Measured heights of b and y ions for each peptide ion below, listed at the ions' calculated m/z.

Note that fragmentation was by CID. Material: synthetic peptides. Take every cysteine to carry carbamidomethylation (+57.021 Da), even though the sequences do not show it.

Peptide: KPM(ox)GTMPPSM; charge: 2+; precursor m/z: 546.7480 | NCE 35
pic 431.196 intensité 100 "y(4)"
pic 662.300 intensité 80 "b(6)"
pic 472.222 intensité 36 "b(9)^2"
pic 237.090 intensité 24 "y(2)"
pic 663.284 intensité 21 "y(6)"
pic 226.155 intensité 17 "b(2)"
pic 867.341 intensité 12 "y(8)"
pic 943.438 intensité 10 "b(9)"
pic 334.143 intensité 9 "y(3)"
pic 428.706 intensité 8 "b(8)^2"
pic 759.353 intensité 7 "b(7)"
pic 380.180 intensité 5 "b(7)^2"
pic 373.190 intensité 3 "b(3)"
pic 531.260 intensité 3 "b(5)"
pic 720.305 intensité 1 "y(7)"
pic 266.133 intensité 1 "b(5)^2"
pic 331.654 intensité 1 "b(6)^2"
pic 964.394 intensité 1 "y(9)"
pic 562.236 intensité 1 "y(5)"

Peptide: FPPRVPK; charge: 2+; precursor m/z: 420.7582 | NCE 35
pic 596.388 intensité 100 "y(5)"
pic 347.224 intensité 40 "y(6)^2"
pic 347.705 intensité 40 "b(6)^2"
pic 597.351 intensité 39 "b(5)"
pic 694.404 intensité 20 "b(6)"
pic 244.166 intensité 15 "y(2)"
pic 245.128 intensité 14 "b(2)"
pic 693.441 intensité 10 "y(6)"
pic 147.113 intensité 9 "y(1)"
pic 298.698 intensité 6 "y(5)^2"
pic 299.179 intensité 6 "b(5)^2"
pic 343.234 intensité 5 "y(3)"
pic 342.181 intensité 3 "b(3)"
pic 499.335 intensité 2 "y(4)"
pic 498.282 intensité 2 "b(4)"
pic 250.171 intensité 1 "y(4)^2"

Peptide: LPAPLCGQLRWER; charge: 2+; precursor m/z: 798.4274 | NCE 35
pic 657.840 intensité 100 "y(10)^2"
pic 1421.736 intensité 59 "b(12)"
pic 693.359 intensité 53 "y(11)^2"
pic 652.349 intensité 35 "b(6)"
pic 741.885 intensité 32 "y(12)^2"
pic 553.811 intensité 31 "b(10)^2"
pic 759.426 intensité 19 "y(5)"
pic 711.372 intensité 19 "b(12)^2"
pic 944.506 intensité 11 "y(7)"
pic 1106.614 intensité 10 "b(10)"
pic 490.241 intensité 9 "y(3)"
pic 1314.674 intensité 8 "y(10)"
pic 379.234 intensité 7 "b(4)"
pic 609.314 intensité 6 "y(9)^2"
pic 837.429 intensité 5 "b(8)"
pic 1104.537 intensité 5 "y(8)"
pic 282.181 intensité 5 "b(3)"
pic 950.513 intensité 4 "b(9)"
pic 646.342 intensité 3 "y(4)"
pic 304.162 intensité 3 "y(2)"
pic 492.318 intensité 2 "b(5)"
pic 887.485 intensité 2 "y(6)"
pic 1385.711 intensité 2 "y(11)"
pic 1292.693 intensité 1 "b(11)"
pic 1217.621 intensité 1 "y(9)"

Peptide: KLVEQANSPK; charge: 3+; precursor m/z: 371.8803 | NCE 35
pic 445.241 intensité 100 "y(4)"
pic 299.682 intensité 100 "b(5)^2"
pic 516.278 intensité 99 "y(5)"
pic 335.200 intensité 46 "b(6)^2"
pic 470.297 intensité 46 "b(4)"
pic 598.356 intensité 33 "b(5)"
pic 341.255 intensité 32 "b(3)"
pic 322.672 intensité 31 "y(6)^2"
pic 331.198 intensité 20 "y(3)"
pic 258.642 intensité 17 "y(5)^2"
pic 392.222 intensité 12 "b(7)^2"
pic 387.193 intensité 12 "y(7)^2"
pic 235.652 intensité 12 "b(4)^2"
pic 242.186 intensité 11 "b(2)"
pic 493.269 intensité 11 "y(9)^2"
pic 244.166 intensité 8 "y(2)"
pic 484.264 intensité 8 "b(9)^2"
pic 223.124 intensité 8 "y(4)^2"
pic 435.738 intensité 7 "b(8)^2"
pic 436.727 intensité 6 "y(8)^2"
pic 644.336 intensité 5 "y(6)"
pic 669.393 intensité 4 "b(6)"
pic 147.113 intensité 3 "y(1)"
pic 171.131 intensité 1 "b(3)^2"
pic 166.102 intensité 1 "y(3)^2"
pic 783.436 intensité 1 "b(7)"
pic 773.379 intensité 1 "y(7)"

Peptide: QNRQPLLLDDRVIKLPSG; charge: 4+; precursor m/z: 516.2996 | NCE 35
pic 492.795 intensité 100 "y(9)^2"
pic 663.393 intensité 95 "y(12)^2"
pic 606.851 intensité 48 "y(11)^2"
pic 607.363 intensité 42 "y(16)^3"
pic 369.206 intensité 23 "b(6)^2"
pic 539.804 intensité 18 "b(9)^2"
pic 425.748 intensité 15 "b(7)^2"
pic 550.309 intensité 13 "y(10)^2"
pic 768.461 intensité 12 "y(14)^2"
pic 435.282 intensité 7 "y(8)^2"
pic 482.290 intensité 7 "b(8)^2"
pic 312.664 intensité 7 "b(5)^2"
pic 527.268 intensité 7 "b(4)"
pic 645.378 intensité 7 "y(17)^3"
pic 501.303 intensité 6 "y(5)"
pic 442.598 intensité 5 "y(12)^3"
pic 404.903 intensité 5 "y(11)^3"
pic 260.124 intensité 5 "y(3)"
pic 483.604 intensité 5 "b(12)^3"
pic 399.210 intensité 4 "b(3)"
pic 719.935 intensité 4 "y(13)^2"
pic 737.405 intensité 4 "b(6)"
pic 264.138 intensité 3 "b(4)^2"
pic 450.581 intensité 3 "b(11)^3"
pic 624.321 intensité 2 "b(5)"
pic 373.208 intensité 1 "y(4)"
pic 480.292 intensité 1 "y(13)^3"
pic 675.368 intensité 1 "b(11)^2"
pic 663.053 intensité 1 "b(17)^3"
pic 724.902 intensité 1 "b(12)^2"
pic 713.456 intensité 1 "y(7)"
pic 614.387 intensité 1 "y(6)"
pic 243.109 intensité 1 "b(2)"
pic 601.691 intensité 1 "b(15)^3"
pic 850.489 intensité 1 "b(7)"
pic 832.491 intensité 1 "y(15)^2"
pic 357.231 intensité 1 "y(7)^2"
pic 307.697 intensité 1 "y(6)^2"
pic 869.557 intensité 1 "y(8)"
pic 781.444 intensité 1 "b(13)^2"
pic 367.208 intensité 1 "y(10)^3"
pic 555.330 intensité 1 "y(15)^3"
pic 200.109 intensité 1 "b(3)^2"
pic 512.643 intensité 1 "y(14)^3"
pic 845.492 intensité 1 "b(14)^2"
pic 950.560 intensité 1 "b(16)^2"
pic 521.298 intensité 1 "b(13)^3"
pic 251.155 intensité 1 "y(5)^2"
pic 963.573 intensité 1 "b(8)"
pic 163.071 intensité 1 "y(2)"
pic 1099.611 intensité 1 "y(10)"
pic 984.584 intensité 1 "y(9)"

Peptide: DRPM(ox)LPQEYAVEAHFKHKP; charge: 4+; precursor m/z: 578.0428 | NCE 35
pic 560.955 intensité 100 "y(14)^3"
pic 728.373 intensité 64 "y(12)^2"
pic 663.851 intensité 64 "y(11)^2"
pic 629.308 intensité 60 "b(5)"
pic 840.928 intensité 48 "y(14)^2"
pic 427.713 intensité 28 "b(7)^2"
pic 492.234 intensité 24 "b(8)^2"
pic 546.801 intensité 20 "y(9)^2"
pic 516.224 intensité 18 "b(4)"
pic 792.402 intensité 16 "y(13)^2"
pic 609.285 intensité 15 "b(10)^2"
pic 680.012 intensité 14 "y(17)^3"
pic 442.903 intensité 10 "y(11)^3"
pic 732.034 intensité 9 "b(18)^3"
pic 732.046 intensité 9 "y(18)^3"
pic 726.360 intensité 9 "b(6)"
pic 551.928 intensité 9 "b(14)^3"
pic 497.267 intensité 8 "y(8)^2"
pic 315.157 intensité 7 "b(5)^2"
pic 363.684 intensité 7 "b(6)^2"
pic 854.419 intensité 6 "b(7)"
pic 598.649 intensité 5 "y(15)^3"
pic 983.461 intensité 4 "b(8)"
pic 272.135 intensité 4 "b(2)"
pic 432.746 intensité 4 "y(7)^2"
pic 658.819 intensité 3 "b(11)^2"
pic 793.447 intensité 3 "y(6)"
pic 258.615 intensité 3 "b(4)^2"
pic 528.604 intensité 3 "y(13)^3"
pic 723.340 intensité 2 "b(12)^2"
pic 381.224 intensité 2 "y(3)"
pic 255.163 intensité 2 "y(4)^2"
pic 897.470 intensité 2 "y(15)^2"
pic 656.388 intensité 2 "y(5)"
pic 485.917 intensité 2 "y(12)^3"
pic 509.319 intensité 2 "y(4)"
pic 331.847 intensité 2 "y(8)^3"
pic 689.335 intensité 1 "b(17)^3"
pic 364.870 intensité 1 "y(9)^3"
pic 244.166 intensité 1 "y(2)"
pic 647.661 intensité 1 "y(16)^3"
pic 864.484 intensité 1 "y(7)"
pic 388.549 intensité 1 "y(10)^3"
pic 758.859 intensité 1 "b(13)^2"
pic 827.388 intensité 1 "b(14)^2"
pic 643.649 intensité 1 "b(16)^3"
pic 397.227 intensité 1 "y(6)^2"
pic 582.320 intensité 1 "y(10)^2"
pic 328.698 intensité 1 "y(5)^2"
pic 369.188 intensité 1 "b(3)"
pic 185.098 intensité 1 "b(3)^2"
pic 1146.525 intensité 1 "b(9)"
pic 964.970 intensité 1 "b(16)^2"
pic 993.526 intensité 1 "y(8)"
pic 265.154 intensité 1 "y(6)^3"
pic 1217.562 intensité 1 "b(10)"
pic 1092.595 intensité 1 "y(9)"

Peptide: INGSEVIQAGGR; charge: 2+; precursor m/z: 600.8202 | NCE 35
pic 488.258 intensité 100 "y(5)"
pic 973.506 intensité 80 "y(10)"
pic 700.410 intensité 69 "y(7)"
pic 360.199 intensité 58 "y(4)"
pic 829.453 intensité 39 "y(8)"
pic 289.162 intensité 31 "y(3)"
pic 713.383 intensité 28 "b(7)"
pic 841.441 intensité 25 "b(8)"
pic 544.278 intensité 23 "y(11)^2"
pic 916.485 intensité 19 "y(9)"
pic 912.479 intensité 18 "b(9)"
pic 228.134 intensité 15 "b(2)"
pic 487.257 intensité 14 "y(10)^2"
pic 501.230 intensité 14 "b(5)"
pic 969.500 intensité 8 "b(10)"
pic 232.140 intensité 7 "y(2)"
pic 1087.549 intensité 7 "y(11)"
pic 372.188 intensité 5 "b(4)"
pic 285.156 intensité 5 "b(3)"
pic 1026.521 intensité 2 "b(11)"
pic 458.746 intensité 2 "y(9)^2"
pic 175.119 intensité 2 "y(1)"
pic 415.230 intensité 1 "y(8)^2"
pic 350.709 intensité 1 "y(7)^2"
pic 301.174 intensité 1 "y(6)^2"

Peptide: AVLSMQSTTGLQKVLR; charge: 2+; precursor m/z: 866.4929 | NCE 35
pic 781.440 intensité 100 "y(14)^2"
pic 1102.658 intensité 70 "y(10)"
pic 724.898 intensité 63 "y(13)^2"
pic 813.531 intensité 61 "y(7)"
pic 1230.716 intensité 47 "y(11)"
pic 914.578 intensité 37 "y(8)"
pic 643.425 intensité 35 "y(5)"
pic 1015.626 intensité 32 "y(9)"
pic 681.382 intensité 25 "y(12)^2"
pic 1557.867 intensité 16 "b(15)"
pic 830.974 intensité 16 "y(15)^2"
pic 515.366 intensité 15 "y(4)"
pic 1361.757 intensité 14 "y(12)"
pic 1448.789 intensité 13 "y(13)"
pic 756.509 intensité 13 "y(6)"
pic 1444.783 intensité 12 "b(14)"
pic 387.271 intensité 12 "y(3)"
pic 717.360 intensité 10 "b(7)"
pic 371.229 intensité 10 "b(4)"
pic 502.269 intensité 7 "b(5)"
pic 630.328 intensité 6 "b(6)"
pic 551.833 intensité 6 "y(10)^2"
pic 288.203 intensité 5 "y(2)"
pic 976.477 intensité 5 "b(10)"
pic 722.895 intensité 5 "b(14)^2"
pic 673.361 intensité 4 "b(13)^2"
pic 1217.620 intensité 4 "b(12)"
pic 1089.561 intensité 4 "b(11)"
pic 818.408 intensité 4 "b(8)"
pic 1345.714 intensité 4 "b(13)"
pic 919.455 intensité 4 "b(9)"
pic 508.317 intensité 3 "y(9)^2"
pic 779.437 intensité 2 "b(15)^2"
pic 284.197 intensité 1 "b(3)"
pic 1561.873 intensité 1 "y(14)"

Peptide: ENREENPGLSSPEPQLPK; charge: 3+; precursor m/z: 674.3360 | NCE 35
pic 889.421 intensité 100 "b(16)^2"
pic 889.458 intensité 100 "y(16)^2"
pic 808.456 intensité 92 "y(7)"
pic 607.276 intensité 71 "b(11)^2"
pic 520.244 intensité 35 "b(9)^2"
pic 404.732 intensité 19 "y(7)^2"
pic 563.760 intensité 16 "b(10)^2"
pic 982.520 intensité 14 "y(9)"
pic 244.093 intensité 10 "b(2)"
pic 244.166 intensité 10 "y(2)"
pic 895.488 intensité 9 "y(8)"
pic 582.361 intensité 8 "y(5)"
pic 772.322 intensité 7 "b(6)"
pic 625.343 intensité 6 "y(12)^2"
pic 1213.544 intensité 5 "b(11)"
pic 720.323 intensité 5 "b(13)^2"
pic 448.248 intensité 5 "y(8)^2"
pic 1039.480 intensité 4 "b(9)"
pic 658.279 intensité 4 "b(5)"
pic 832.879 intensité 4 "b(15)^2"
pic 463.702 intensité 3 "b(8)^2"
pic 711.404 intensité 3 "y(6)"
pic 926.396 intensité 3 "b(8)"
pic 946.479 intensité 3 "y(17)^2"
pic 400.194 intensité 3 "b(3)"
pic 529.237 intensité 2 "b(4)"
pic 491.764 intensité 2 "y(9)^2"
pic 1126.512 intensité 2 "b(10)"
pic 357.250 intensité 2 "y(3)"
pic 937.948 intensité 2 "b(17)^2"
pic 811.407 intensité 1 "y(15)^2"
pic 1095.604 intensité 1 "y(10)"
pic 485.308 intensité 1 "y(4)"
pic 548.306 intensité 1 "y(10)^2"
pic 746.886 intensité 1 "y(14)^2"
pic 386.665 intensité 1 "b(6)^2"
pic 291.684 intensité 1 "y(5)^2"
pic 356.205 intensité 1 "y(6)^2"
pic 243.158 intensité 1 "y(4)^2"
pic 1439.640 intensité 1 "b(13)"
pic 682.364 intensité 1 "y(13)^2"
pic 1152.626 intensité 1 "y(11)"
pic 435.191 intensité 1 "b(7)^2"
pic 265.122 intensité 1 "b(4)^2"
pic 1249.679 intensité 1 "y(12)"

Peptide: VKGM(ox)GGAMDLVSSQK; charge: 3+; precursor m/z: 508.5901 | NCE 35
pic 449.235 intensité 100 "y(4)"
pic 548.304 intensité 73 "y(5)"
pic 488.733 intensité 62 "b(10)^2"
pic 538.267 intensité 45 "b(11)^2"
pic 432.191 intensité 27 "b(9)^2"
pic 432.228 intensité 27 "b(4)"
pic 362.203 intensité 23 "y(3)"
pic 489.750 intensité 22 "y(9)^2"
pic 617.308 intensité 20 "b(7)"
pic 648.800 intensité 19 "y(13)^2"
pic 776.415 intensité 18 "y(7)"
pic 689.329 intensité 17 "b(14)^2"
pic 661.388 intensité 15 "y(6)"
pic 581.783 intensité 13 "b(12)^2"
pic 454.231 intensité 13 "y(8)^2"
pic 546.270 intensité 11 "b(6)"
pic 976.459 intensité 10 "b(10)"
pic 863.375 intensité 9 "b(9)"
pic 748.348 intensité 9 "b(8)"
pic 331.198 intensité 9 "y(6)^2"
pic 388.711 intensité 8 "y(7)^2"
pic 374.678 intensité 7 "b(8)^2"
pic 620.289 intensité 6 "y(12)^2"
pic 712.847 intensité 5 "y(14)^2"
pic 274.656 intensité 5 "y(5)^2"
pic 275.171 intensité 4 "y(2)"
pic 228.171 intensité 3 "b(2)"
pic 978.492 intensité 3 "y(9)"
pic 225.121 intensité 2 "y(4)^2"
pic 309.157 intensité 2 "b(7)^2"
pic 147.113 intensité 2 "y(1)"
pic 907.455 intensité 2 "y(8)"
pic 518.261 intensité 1 "y(10)^2"
pic 245.128 intensité 1 "b(5)^2"
pic 273.639 intensité 1 "b(6)^2"
pic 1035.514 intensité 1 "y(10)"
pic 181.605 intensité 1 "y(3)^2"
pic 1249.592 intensité 1 "b(13)"

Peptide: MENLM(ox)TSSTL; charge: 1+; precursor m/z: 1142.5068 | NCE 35
pic 1011.412 intensité 100 "b(9)"
pic 1011.466 intensité 100 "y(9)"
pic 823.332 intensité 87 "b(7)"
pic 635.253 intensité 57 "b(5)"
pic 736.300 intensité 50 "b(6)"
pic 910.365 intensité 50 "b(8)"
pic 655.297 intensité 45 "y(6)"
pic 882.424 intensité 29 "y(8)"
pic 768.381 intensité 18 "y(7)"
pic 488.217 intensité 16 "b(4)"
pic 375.133 intensité 14 "b(3)"
pic 508.261 intensité 3 "y(5)"
pic 407.214 intensité 1 "y(4)"

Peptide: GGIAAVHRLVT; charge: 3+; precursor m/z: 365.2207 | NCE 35
pic 433.764 intensité 100 "y(8)^2"
pic 490.306 intensité 49 "y(9)^2"
pic 398.245 intensité 7 "y(7)^2"
pic 487.798 intensité 5 "b(10)^2"
pic 488.319 intensité 5 "y(4)"
pic 228.134 intensité 5 "b(3)"
pic 518.817 intensité 2 "y(10)^2"
pic 115.050 intensité 2 "b(2)"
pic 299.171 intensité 1 "b(4)"
pic 313.193 intensité 1 "y(5)^2"
pic 438.264 intensité 1 "b(9)^2"
pic 120.066 intensité 1 "y(1)"
pic 625.378 intensité 1 "y(5)"
pic 381.722 intensité 1 "b(8)^2"
pic 219.134 intensité 1 "y(2)"
pic 303.672 intensité 1 "b(7)^2"
pic 724.446 intensité 1 "y(6)"
pic 370.208 intensité 1 "b(5)"
pic 469.277 intensité 1 "b(6)"
pic 606.336 intensité 1 "b(7)"
pic 332.218 intensité 1 "y(3)"
pic 795.484 intensité 1 "y(7)"
pic 110.071 intensité 1 "H immonium"
pic 875.521 intensité 1 "b(9)"

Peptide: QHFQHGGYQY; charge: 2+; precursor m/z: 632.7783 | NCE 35
pic 542.241 intensité 100 "b(9)^2"
pic 478.212 intensité 37 "b(8)^2"
pic 999.432 intensité 27 "y(8)"
pic 724.305 intensité 20 "y(6)"
pic 310.140 intensité 14 "y(2)"
pic 955.417 intensité 12 "b(8)"
pic 587.246 intensité 11 "y(5)"
pic 568.749 intensité 7 "y(9)^2"
pic 852.363 intensité 6 "y(7)"
pic 678.311 intensité 6 "b(5)"
pic 413.193 intensité 6 "b(3)"
pic 473.203 intensité 5 "y(3)"
pic 266.125 intensité 5 "b(2)"
pic 541.252 intensité 4 "b(4)"
pic 792.354 intensité 4 "b(7)"
pic 735.332 intensité 2 "b(6)"
pic 182.081 intensité 2 "y(1)"
pic 530.225 intensité 1 "y(4)"
pic 368.170 intensité 1 "b(6)^2"
pic 500.220 intensité 1 "y(8)^2"
pic 1083.475 intensité 1 "b(9)"
pic 339.659 intensité 1 "b(5)^2"
pic 1136.491 intensité 1 "y(9)"

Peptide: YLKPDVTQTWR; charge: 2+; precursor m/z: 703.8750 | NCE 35
pic 1002.500 intensité 100 "y(8)"
pic 565.801 intensité 35 "y(9)^2"
pic 790.421 intensité 7 "y(6)"
pic 691.352 intensité 4 "y(5)"
pic 1130.595 intensité 4 "y(9)"
pic 905.448 intensité 3 "y(7)"
pic 617.329 intensité 3 "b(5)"
pic 277.155 intensité 2 "b(2)"
pic 405.250 intensité 2 "b(3)"
pic 622.343 intensité 2 "y(10)^2"
pic 502.302 intensité 1 "b(4)"
pic 590.305 intensité 1 "y(4)"
pic 716.398 intensité 1 "b(6)"
pic 501.754 intensité 1 "y(8)^2"
pic 462.246 intensité 1 "y(3)"
pic 817.445 intensité 1 "b(7)"
pic 1232.631 intensité 1 "b(10)"
pic 945.504 intensité 1 "b(8)"
pic 1046.552 intensité 1 "b(9)"
pic 361.198 intensité 1 "y(2)"
pic 523.779 intensité 1 "b(9)^2"
pic 346.180 intensité 1 "y(5)^2"